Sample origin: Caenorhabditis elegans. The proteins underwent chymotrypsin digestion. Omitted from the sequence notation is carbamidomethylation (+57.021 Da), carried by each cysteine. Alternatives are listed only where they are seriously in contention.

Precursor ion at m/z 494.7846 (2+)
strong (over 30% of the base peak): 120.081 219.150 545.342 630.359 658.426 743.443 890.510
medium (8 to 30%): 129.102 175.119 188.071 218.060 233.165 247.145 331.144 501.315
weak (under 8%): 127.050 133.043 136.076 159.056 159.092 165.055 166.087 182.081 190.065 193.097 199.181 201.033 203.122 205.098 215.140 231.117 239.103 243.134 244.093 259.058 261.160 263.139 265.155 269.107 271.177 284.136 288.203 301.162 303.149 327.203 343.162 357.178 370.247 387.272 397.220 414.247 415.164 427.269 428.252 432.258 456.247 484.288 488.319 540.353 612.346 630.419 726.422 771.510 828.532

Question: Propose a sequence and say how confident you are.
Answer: CGLIGSRIL
Match confidence: almost certain, 98%

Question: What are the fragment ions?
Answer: y4 = 488.319; y5 = 545.342; y6 = 658.426; y7 = 771.510; y8 = 828.532; b2 = 218.060; b3 = 331.144; a1 = 133.043; a2 = 190.065; a3 = 303.149; int GSR = 301.162; int IGSR = 414.247

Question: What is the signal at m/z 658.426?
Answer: m/z: 658.426 | Ion: y6 | Description: the last 6 residues (IGSRIL), charge 1+

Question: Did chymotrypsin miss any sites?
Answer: The chain stayed uncut after L3, which makes 1.